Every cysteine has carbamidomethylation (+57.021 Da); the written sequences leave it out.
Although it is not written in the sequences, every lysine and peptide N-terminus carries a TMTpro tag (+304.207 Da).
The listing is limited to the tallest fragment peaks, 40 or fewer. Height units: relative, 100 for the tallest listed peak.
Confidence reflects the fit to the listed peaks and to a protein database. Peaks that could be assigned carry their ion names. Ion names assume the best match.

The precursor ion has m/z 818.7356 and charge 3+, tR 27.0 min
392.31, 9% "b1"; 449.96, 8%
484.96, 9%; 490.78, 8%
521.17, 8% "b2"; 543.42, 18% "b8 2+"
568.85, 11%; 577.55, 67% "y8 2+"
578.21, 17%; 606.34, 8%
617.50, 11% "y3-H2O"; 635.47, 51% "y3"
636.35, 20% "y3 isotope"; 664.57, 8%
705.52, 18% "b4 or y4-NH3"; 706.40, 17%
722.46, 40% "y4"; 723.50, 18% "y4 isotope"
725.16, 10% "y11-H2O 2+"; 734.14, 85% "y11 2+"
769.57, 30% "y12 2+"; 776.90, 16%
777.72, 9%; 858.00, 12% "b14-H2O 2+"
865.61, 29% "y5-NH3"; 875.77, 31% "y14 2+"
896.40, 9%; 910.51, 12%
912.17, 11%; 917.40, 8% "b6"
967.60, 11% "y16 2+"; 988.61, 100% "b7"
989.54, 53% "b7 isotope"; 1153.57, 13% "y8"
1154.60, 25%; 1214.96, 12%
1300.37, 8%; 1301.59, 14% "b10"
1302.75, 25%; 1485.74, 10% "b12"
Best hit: SEPSPDAPESPSSCSPSK (almost certain, 99%)
Monoisotopic mass: 2453.1877 Da | Error: -1.1 ppm | Share of listed intensity explained: 76% | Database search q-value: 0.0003 | Order not fixed by the main ion series: P3-S4, P5-D6, E9-S10, P11-S12, S13-C14, P16-K18

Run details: Organism of origin: Homo sapiens. The sample: strain: HEK293T; material: cell lysate, soluble fraction after heating; treatment: thermal gradient 42-62 °C (PISA); fraction: 3. The digest was prepared with trypsin. Instrument: Orbitrap Eclipse (fragmentation by CID). Fragment masses are of low resolution, good to about 0.5 m/z.